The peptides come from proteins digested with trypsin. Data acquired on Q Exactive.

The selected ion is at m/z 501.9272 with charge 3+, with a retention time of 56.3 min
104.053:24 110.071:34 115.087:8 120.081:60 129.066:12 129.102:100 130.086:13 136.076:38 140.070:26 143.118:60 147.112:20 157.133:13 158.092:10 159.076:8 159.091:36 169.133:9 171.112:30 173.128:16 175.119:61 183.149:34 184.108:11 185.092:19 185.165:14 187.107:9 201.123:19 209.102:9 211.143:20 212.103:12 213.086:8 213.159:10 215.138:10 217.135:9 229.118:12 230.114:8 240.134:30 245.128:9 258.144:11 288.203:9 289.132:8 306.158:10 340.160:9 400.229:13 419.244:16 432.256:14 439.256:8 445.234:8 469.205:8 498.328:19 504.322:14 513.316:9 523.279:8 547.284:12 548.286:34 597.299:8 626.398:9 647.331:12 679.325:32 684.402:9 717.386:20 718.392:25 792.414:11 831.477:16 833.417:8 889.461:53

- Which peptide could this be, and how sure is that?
  QTGAEKPLMEIMR
Certainty: 0.99

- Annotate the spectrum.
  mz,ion
104.053,Imm-M
158.092,y1-NH3
175.119,y1
212.103,b2-H2O
213.086,b2-NH3
230.114,b2
289.132,y2-NH3
306.158,y2
340.160,b4-H2O
419.244,y3
445.234,y7^2
469.205,b5-H2O
548.286,y4
597.299,b6-H2O
679.325,y5
792.414,y6
889.461,y7

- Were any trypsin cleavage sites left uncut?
  Missed cleavages: none.

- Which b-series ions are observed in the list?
  b2.

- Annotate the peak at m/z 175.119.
  The ion at m/z 175.119 is y1, corresponding to the last residue (R), charge 1+.

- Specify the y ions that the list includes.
  y1, y2, y3, y4, y5, y6 and y7.